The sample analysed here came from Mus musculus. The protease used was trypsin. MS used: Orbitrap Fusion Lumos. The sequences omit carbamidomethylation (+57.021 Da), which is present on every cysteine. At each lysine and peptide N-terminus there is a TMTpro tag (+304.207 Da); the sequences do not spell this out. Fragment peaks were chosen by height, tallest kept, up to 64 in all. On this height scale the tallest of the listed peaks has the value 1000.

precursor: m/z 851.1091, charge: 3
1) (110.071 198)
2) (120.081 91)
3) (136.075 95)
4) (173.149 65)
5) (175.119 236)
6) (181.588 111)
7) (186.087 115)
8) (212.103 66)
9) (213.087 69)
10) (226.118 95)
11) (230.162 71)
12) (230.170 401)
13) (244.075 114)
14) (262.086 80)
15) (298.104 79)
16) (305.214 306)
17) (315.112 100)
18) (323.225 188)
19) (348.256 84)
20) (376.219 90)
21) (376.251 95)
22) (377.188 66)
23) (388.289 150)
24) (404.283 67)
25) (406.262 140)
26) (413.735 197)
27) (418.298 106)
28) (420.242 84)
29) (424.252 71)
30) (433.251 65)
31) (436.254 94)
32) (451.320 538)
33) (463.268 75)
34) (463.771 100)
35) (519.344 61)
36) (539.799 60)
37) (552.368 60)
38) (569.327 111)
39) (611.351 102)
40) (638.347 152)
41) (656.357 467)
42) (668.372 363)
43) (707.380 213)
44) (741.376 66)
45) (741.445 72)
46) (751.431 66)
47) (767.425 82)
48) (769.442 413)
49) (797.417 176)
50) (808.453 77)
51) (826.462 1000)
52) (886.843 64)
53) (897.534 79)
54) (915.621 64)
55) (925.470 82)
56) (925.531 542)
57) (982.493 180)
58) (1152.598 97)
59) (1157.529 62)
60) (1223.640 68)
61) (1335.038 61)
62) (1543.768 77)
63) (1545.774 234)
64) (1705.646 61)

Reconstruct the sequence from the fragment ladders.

For precursor m/z 851.1091 and charge 3+: neutral mass 2550.305 Da.

y series read C-terminus first; origin at water plus a proton (19.018):
y1 451.320: +432.302 = K(+304.21)
y2 611.351: +160.031 = C(+57.02)
y3 668.372: +57.021 = G
y4 797.417: +129.045 = E
y5 925.470: +128.053 = Q
y6 982.493: +57.023 = G
y8 1152.598: +170.105 = maybe A + V, or G + L/I; order not shown
y9 1223.640: +71.042 = A
Step from the final y ion to the whole peptide (MH+): 1327.67 = unidentified residues

Reading the b ions from the N-terminus, with a proton (1.007) as the start:
b1 406.262: +405.255 = T with the terminal +304.21
b2 569.327: +163.065 = Y
b3 656.357: +87.030 = S
b4 769.442: +113.085 = L/I
b5 826.462: +57.020 = G
b6 925.531: +99.069 = V

The complement of y 1223.640 lies 403.15 from b 925.531: unidentified residues

That gives TYSLGV<gap 403.15>A<gap 170.105>GQEGCK; these steps do not settle the rest. L = Leu or Ile.

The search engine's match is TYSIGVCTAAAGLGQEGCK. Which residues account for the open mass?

The gap of 403.15 is C[+57.0215]TAA, calculated 403.153.
The gap of 170.105 is GL, calculated 170.106.
The peptide's calculated mass is 2550.307 Da.

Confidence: very high, 99%
Peak labels:
b5: 826.462
b6: 925.531
y1: 451.320
b3: 656.357
b4: 769.442
y3: 668.372
tag ion: 305.214
y6: 982.493
y4: 797.417
b3-18: 638.347
b1: 406.262
internal GQ: 186.087
internal CT-18: 244.075
b2: 569.327
y2: 611.351
y8: 1152.598
imm(Y): 136.075
y5: 925.470
internal CT: 262.086
a6: 897.534
b5-18: 808.453
a4: 741.445
y9: 1223.640
b4-18: 751.431